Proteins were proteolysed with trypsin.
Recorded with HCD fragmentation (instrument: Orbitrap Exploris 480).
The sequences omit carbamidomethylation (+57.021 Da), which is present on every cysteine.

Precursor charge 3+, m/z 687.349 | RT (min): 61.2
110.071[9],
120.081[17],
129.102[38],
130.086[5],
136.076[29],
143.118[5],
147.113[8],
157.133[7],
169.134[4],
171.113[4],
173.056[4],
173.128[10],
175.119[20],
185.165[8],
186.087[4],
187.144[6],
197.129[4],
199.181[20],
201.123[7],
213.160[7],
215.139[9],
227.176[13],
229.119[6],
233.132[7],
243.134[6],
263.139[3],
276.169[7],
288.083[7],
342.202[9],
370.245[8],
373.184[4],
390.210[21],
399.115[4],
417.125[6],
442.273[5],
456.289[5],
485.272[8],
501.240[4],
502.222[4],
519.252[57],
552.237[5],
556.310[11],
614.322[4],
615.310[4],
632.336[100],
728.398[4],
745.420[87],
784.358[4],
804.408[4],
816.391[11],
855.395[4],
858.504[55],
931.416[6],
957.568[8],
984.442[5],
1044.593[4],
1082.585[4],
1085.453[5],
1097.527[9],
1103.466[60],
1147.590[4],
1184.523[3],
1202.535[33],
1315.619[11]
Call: KQIDAMEDGDVLLLENTR (almost certain)
Mods: none | Molecular formula: C86H146N24O32S | Share of listed intensity explained: 76% | Bond coverage: 13 of 17 | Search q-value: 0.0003 | Residues the ladder does not order: K1-I3, M6-E7, G9-D10
Matched peaks:
b2-H2O^2: 120.081
int DG: 173.056
y1: 175.119
int VL-CO: 185.165
int LL-CO: 199.181
int ID-CO: 201.123
int VL: 213.160
int LE-CO: 215.139
int LL: 227.176
int ID: 229.119
int LE: 243.134
y2: 276.169
int DGD: 288.083
b3: 370.245
y3-NH3: 373.184
y3: 390.210
int EDGD: 417.125
b4: 485.272
y4-H2O: 501.240
y4-NH3: 502.222
y4: 519.252
b10^2: 552.237
b5: 556.310
y5-H2O: 614.322
y5-NH3: 615.310
y5: 632.336
y6-NH3: 728.398
y6: 745.420
b7: 816.391
y7: 858.504
b8: 931.416
y8: 957.568
b10-H2O: 1085.453
b10: 1103.466
b11-H2O: 1184.523
b11: 1202.535
b12: 1315.619